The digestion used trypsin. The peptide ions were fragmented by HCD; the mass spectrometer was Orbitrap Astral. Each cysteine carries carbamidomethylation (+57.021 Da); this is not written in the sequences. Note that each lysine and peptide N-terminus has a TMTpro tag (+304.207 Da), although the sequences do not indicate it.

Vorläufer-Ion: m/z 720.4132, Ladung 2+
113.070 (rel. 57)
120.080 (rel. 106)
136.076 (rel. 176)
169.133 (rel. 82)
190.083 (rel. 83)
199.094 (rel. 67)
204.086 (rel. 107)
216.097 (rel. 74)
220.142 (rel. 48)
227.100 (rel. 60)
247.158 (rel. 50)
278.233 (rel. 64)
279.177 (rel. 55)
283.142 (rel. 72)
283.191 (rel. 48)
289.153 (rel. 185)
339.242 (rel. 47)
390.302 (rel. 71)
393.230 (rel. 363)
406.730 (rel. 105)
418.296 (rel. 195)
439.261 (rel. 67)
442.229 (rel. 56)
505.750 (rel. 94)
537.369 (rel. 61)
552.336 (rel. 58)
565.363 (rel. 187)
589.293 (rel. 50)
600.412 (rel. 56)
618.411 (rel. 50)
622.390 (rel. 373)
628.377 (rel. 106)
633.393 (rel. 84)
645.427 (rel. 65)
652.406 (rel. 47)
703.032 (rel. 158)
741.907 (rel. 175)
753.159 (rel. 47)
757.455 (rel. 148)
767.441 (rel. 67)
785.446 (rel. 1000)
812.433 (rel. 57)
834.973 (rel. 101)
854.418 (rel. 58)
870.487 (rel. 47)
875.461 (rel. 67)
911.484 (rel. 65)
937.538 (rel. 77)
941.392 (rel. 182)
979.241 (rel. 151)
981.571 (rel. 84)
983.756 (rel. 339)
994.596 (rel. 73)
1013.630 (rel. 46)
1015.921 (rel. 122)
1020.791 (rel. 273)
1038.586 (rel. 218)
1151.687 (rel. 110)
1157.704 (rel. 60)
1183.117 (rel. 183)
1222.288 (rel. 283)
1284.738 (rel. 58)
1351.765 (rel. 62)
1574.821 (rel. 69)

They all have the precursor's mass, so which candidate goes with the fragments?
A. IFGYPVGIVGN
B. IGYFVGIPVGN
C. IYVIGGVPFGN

A; IFGYPVGIVGN.

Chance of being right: 0.99
Fragment assignments:
b4 785.45
b3 622.39
b7 1038.59
b1 418.30
b2 565.36
y3 289.15
immonium Y 136.08
a4 757.46
b8 1151.69
immonium F 120.08
b6 981.57
y2 190.08
a1 390.30
y9 875.46
b4-H2O 767.44
a2 537.37
y5-NH3 442.23